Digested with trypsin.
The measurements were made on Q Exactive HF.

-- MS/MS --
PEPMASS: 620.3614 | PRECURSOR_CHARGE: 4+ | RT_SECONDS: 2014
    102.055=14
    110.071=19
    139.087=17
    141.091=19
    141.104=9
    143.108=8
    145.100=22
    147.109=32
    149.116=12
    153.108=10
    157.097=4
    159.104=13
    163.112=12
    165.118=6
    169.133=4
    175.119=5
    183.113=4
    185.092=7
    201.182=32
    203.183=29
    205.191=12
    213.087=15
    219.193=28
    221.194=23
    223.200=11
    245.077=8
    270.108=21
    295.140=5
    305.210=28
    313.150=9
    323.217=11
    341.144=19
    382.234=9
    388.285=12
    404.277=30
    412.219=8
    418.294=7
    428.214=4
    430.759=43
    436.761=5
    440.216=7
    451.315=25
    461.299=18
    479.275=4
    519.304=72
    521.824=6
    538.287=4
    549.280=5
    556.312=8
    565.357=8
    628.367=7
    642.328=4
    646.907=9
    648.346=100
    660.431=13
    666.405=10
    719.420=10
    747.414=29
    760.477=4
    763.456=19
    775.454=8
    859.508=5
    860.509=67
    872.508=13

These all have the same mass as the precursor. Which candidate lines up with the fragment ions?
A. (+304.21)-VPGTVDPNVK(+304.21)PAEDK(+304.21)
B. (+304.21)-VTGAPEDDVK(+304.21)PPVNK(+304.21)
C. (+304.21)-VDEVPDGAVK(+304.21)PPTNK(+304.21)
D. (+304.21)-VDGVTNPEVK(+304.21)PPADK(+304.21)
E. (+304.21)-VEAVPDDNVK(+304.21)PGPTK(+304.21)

Choice C ((+304.21)-VDEVPDGAVK(+304.21)PPTNK(+304.21)). b and y ions matched in the spectrum: 2 for A, 3 for B, 13 for C, 3 for D and 2 for E.

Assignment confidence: 0.99
Matched peaks: y1 = 451.315, y2 = 565.357, y3 = 666.405, y4 = 763.456, y4^2+ = 382.234, y5 = 860.509, y5^2+ = 430.759, y6^2+ = 646.907, y9^2+ = 760.477, b1 = 404.277, b2 = 519.304, b3 = 648.346, b4 = 747.414, a4 = 719.420, int PD-CO = 185.092, int PD = 213.087, int DE = 245.077, int PDG = 270.108, int PTN-H2O = 295.140, int PTN = 313.150, int PDGA = 341.144, int GAVK(+304.21) = 660.431, int PDGAVK(+304.21) = 872.508, Imm-E = 102.055, intact tag = 305.210